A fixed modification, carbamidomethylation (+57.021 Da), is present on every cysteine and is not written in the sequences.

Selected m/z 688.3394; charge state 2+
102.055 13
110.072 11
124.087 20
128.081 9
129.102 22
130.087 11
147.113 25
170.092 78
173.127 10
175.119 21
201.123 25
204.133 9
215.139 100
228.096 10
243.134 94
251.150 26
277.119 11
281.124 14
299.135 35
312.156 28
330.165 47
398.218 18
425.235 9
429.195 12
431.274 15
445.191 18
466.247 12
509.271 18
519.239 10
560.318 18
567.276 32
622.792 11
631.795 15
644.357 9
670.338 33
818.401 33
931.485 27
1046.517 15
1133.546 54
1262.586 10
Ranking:
* LESDLEEERQK | 99%
Formula: C56H94N16O24; Calculated monoisotopic mass: 1374.6627 Da; Precursor error: +1.1 ppm; Intensity explained: 61%; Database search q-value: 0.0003; Residues whose order the peaks leave open: R9-Q10
Peak annotations: 102.055 immonium E, 129.102 y1-H2O, 130.087 y1-NH3, 147.113 y1, 215.139 a2, 243.134 b2, 312.156 b3-H2O, 330.165 b3, 431.274 y3, 445.191 b4, 466.247 y7^2, 560.318 y4, 567.276 y9^2, 622.792 y10-H2O^2, 631.795 y10^2, 818.401 y6, 931.485 y7, 1046.517 y8, 1133.546 y9, 1262.586 y10

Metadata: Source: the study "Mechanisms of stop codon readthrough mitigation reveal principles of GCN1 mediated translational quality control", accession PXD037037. The study covers Caenorhabditis elegans and Homo sapiens. The peptides come from proteins digested with trypsin. The peptide ions were fragmented by HCD; the mass spectrometer was Q Exactive HF.